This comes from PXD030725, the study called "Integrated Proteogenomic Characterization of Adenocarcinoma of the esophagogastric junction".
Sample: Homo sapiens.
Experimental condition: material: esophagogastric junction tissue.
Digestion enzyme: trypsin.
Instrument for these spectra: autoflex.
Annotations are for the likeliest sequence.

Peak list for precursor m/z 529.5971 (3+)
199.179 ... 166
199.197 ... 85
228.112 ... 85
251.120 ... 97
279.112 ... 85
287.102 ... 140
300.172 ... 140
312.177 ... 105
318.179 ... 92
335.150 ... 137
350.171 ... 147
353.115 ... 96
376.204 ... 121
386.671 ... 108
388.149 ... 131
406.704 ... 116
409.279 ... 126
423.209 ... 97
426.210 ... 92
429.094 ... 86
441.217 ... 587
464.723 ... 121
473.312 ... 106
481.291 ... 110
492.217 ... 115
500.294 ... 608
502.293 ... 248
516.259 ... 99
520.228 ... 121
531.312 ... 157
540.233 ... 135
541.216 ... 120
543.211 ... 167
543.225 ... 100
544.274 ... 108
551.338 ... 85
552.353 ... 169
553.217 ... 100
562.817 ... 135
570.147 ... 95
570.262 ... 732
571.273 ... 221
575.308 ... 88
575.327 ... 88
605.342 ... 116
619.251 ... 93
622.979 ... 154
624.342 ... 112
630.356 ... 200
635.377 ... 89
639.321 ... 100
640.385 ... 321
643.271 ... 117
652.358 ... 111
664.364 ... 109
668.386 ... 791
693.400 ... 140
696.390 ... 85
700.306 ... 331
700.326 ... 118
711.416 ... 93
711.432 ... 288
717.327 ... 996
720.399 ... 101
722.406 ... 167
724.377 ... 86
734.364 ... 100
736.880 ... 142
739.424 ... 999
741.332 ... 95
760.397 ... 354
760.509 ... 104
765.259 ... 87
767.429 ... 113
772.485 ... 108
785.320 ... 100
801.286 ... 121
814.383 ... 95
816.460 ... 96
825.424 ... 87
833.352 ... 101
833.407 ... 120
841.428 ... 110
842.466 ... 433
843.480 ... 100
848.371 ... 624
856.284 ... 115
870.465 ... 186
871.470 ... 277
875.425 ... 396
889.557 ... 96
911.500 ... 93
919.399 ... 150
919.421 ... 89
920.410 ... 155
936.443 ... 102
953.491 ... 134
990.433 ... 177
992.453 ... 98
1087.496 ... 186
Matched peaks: 312.177 = y2 +HR; 441.217 = y3 +E; 570.262 = y4 +E; 717.327 = y5 +F; 848.371 = y6 +M; 919.399 = y7 +A; 990.433 = y8 +A; 1087.496 = y9 +P; 500.294 = b4; 668.386 = b6 +PA; 739.424 = b7 +A; 870.465 = b8 +M; 423.209 = y3-H2O; 700.306 = y5-NH3; 722.406 = b7-NH3; 711.432 = a7; 842.466 = a8; 920.410 = y7 iso1
Candidates, best first:
* RPFVPAAMFEEHR (high)
Modifications: none | Molecular formula: C72H107N21O18S | Calculated monoisotopic mass: 1585.7824 Da | Backbone bonds with an ion: 8 of 12 | Source protein: GATOR2 complex protein WDR24 (WDR24, Q96S15) | Position in protein: 285-297 | Residues whose order the peaks leave open: R1-V4, H12-R13